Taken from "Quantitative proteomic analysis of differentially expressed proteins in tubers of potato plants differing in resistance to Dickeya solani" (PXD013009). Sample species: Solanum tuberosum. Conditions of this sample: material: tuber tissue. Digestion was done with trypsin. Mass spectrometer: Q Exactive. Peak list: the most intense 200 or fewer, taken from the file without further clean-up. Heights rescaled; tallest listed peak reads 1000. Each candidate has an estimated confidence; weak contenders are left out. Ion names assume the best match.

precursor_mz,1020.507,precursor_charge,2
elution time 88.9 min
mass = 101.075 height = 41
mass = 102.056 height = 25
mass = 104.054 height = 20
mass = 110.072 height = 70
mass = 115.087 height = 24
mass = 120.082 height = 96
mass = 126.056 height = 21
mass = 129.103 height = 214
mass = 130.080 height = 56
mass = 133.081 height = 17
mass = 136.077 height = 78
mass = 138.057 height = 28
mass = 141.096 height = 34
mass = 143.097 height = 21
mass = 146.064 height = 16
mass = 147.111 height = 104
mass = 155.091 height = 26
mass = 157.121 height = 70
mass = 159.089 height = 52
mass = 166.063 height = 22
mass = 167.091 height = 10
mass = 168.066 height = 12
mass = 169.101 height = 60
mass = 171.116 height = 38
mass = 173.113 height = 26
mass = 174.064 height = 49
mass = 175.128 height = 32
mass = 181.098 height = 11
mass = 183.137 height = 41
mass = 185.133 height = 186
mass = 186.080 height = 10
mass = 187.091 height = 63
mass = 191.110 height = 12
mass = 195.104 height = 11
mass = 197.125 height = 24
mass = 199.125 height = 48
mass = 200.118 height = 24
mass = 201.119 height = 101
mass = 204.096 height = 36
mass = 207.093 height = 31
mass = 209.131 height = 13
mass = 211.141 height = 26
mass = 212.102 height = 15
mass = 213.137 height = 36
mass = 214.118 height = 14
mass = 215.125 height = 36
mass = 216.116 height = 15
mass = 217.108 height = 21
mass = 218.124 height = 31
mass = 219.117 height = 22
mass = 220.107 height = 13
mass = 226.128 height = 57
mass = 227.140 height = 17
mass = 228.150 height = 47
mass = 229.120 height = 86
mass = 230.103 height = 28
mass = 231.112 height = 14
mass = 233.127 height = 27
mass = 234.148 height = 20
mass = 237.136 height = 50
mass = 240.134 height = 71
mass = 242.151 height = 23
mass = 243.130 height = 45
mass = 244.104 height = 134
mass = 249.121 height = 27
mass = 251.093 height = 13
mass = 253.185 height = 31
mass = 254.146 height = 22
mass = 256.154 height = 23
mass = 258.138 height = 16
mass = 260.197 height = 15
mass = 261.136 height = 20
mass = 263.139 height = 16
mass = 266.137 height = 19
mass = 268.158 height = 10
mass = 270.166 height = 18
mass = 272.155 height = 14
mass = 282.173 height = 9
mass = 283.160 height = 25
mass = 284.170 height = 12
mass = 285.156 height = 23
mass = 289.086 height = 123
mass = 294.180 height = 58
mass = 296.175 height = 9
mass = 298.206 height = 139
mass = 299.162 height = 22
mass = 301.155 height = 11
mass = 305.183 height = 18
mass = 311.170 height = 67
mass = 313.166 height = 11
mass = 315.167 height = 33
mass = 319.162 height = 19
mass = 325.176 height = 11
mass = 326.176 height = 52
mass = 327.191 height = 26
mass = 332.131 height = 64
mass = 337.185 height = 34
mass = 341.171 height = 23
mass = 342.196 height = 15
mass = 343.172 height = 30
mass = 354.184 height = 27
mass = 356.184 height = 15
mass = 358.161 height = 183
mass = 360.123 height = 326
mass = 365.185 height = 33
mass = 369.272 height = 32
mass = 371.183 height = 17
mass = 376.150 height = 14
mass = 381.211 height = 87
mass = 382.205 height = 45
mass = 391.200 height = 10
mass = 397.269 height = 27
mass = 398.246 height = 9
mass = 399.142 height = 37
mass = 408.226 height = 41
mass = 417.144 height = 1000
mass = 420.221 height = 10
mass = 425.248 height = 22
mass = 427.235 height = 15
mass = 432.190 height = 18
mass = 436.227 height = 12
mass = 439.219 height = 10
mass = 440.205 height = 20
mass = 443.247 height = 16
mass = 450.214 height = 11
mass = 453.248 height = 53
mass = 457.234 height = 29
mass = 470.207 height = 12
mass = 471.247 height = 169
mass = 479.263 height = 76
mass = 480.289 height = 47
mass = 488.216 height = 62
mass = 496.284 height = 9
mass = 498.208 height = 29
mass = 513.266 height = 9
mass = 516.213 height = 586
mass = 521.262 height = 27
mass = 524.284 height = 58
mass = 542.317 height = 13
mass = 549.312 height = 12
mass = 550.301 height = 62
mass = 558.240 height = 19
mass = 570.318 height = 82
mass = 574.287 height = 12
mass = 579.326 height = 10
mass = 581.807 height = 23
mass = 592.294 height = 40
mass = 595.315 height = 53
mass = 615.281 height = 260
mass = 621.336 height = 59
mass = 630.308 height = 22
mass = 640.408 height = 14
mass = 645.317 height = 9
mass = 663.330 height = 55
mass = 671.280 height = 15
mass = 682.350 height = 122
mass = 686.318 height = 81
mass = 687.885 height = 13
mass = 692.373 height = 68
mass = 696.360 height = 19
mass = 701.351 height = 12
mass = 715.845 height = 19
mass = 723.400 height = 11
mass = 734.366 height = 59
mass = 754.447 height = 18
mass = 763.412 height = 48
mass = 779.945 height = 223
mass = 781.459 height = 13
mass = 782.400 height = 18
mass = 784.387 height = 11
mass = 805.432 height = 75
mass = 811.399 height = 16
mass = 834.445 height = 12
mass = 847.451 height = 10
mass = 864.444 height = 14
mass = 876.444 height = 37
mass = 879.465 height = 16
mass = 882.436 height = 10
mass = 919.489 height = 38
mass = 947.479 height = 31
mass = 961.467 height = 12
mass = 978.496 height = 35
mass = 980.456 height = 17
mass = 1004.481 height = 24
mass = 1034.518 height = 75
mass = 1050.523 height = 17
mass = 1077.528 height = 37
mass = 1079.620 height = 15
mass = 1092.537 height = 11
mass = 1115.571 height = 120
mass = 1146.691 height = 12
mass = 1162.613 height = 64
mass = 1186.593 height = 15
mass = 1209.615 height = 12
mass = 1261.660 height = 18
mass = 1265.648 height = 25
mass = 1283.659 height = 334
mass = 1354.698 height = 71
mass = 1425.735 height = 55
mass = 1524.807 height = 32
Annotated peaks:
mz,ion
147.11,y1
234.15,y2
305.18,y3
521.26,y5
592.29,y6
663.33,y7
734.37,y8
876.44,y10
947.48,y11
1115.57,y13
1283.66,y15
1354.70,y16
1425.74,y17
1524.81,y18
289.09,b2
360.12,b3
417.14,b4
516.21,b5
615.28,b6
686.32,b7
129.10,y1-H2O
574.29,y6-H2O
645.32,y7-H2O
1265.65,y15-H2O
1004.48,b11-H2O
146.06,a1
332.13,a3
488.22,a5
214.12,int(AAA)
240.13,int(AAP)
242.15,int(VAA)
285.16,int(AAAA)
311.17,int(AAPA)
315.17,int(AAAT)
337.19,int(APAP)
408.23,int(PAPAA)
453.25,int(PAAAAA)
479.26,int(PAPAAA)
104.05,imm. M
Match: [Acetyl]-MDAGVVAAPAPAAAAAAATDASK - very strong
Theoretical neutral mass: 2038.9994 Da; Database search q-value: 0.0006; Taxon: Solanum tuberosum; Neutral mass: 2038.999 Da; Residues whose order the peaks leave open: M1-D2, P9-A10, P11-A12, T19-D20